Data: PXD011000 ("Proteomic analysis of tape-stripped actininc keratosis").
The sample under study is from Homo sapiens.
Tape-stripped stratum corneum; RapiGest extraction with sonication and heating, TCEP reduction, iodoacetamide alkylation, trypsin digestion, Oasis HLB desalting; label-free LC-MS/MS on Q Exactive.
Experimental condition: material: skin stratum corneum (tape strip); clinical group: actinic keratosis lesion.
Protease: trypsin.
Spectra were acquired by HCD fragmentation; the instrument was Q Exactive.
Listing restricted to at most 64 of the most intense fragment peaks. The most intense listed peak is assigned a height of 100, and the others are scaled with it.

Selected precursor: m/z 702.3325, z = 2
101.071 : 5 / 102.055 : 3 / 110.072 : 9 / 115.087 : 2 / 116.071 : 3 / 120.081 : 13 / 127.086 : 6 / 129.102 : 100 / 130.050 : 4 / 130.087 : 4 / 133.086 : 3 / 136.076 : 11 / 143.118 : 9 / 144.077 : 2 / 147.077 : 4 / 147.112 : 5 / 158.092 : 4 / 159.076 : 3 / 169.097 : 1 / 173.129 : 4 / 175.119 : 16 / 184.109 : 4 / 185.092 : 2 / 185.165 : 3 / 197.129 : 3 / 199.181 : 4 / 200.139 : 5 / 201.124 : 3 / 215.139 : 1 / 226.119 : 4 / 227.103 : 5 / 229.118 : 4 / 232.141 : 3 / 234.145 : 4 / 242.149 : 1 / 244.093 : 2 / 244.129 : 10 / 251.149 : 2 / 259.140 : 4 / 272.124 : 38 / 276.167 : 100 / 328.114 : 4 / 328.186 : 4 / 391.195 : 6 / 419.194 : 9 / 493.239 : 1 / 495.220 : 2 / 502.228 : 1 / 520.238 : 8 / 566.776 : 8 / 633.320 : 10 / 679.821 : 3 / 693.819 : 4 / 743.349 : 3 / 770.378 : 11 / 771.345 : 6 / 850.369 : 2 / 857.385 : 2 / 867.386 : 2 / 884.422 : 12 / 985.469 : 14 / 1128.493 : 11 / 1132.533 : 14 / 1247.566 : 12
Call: [+57.0215]-VDFTNHLEDTR
Probability: 0.85
Mods: carbamidomethylation on the N-terminus | Matched intensity: 77% | Bond coverage: 10 of 10 | Species: Homo sapiens
Peak identities: y2+ = 276.167, a1+ = 129.102, b2+ = 272.124, y1+ = 175.119, y8+ = 985.469, y9+ = 1132.533, F immonium = 120.081, b7+ = 884.422, y10+ = 1247.566, b9+ = 1128.493, y6+ = 770.378, a2+ = 244.129, y5+ = 633.320, H immonium = 110.072, b3+ = 419.194, b4+ = 520.238, y9++ = 566.776, b6+ = 771.345, y3+ = 391.195, y2-NH3+ = 259.140, y1-NH3+ = 158.092, prec-NH3++ = 693.819, E immonium = 102.055, a6+ = 743.349, int HL = 251.149, int HLED = 495.220, y8++ = 493.239, b4-H2O+ = 502.228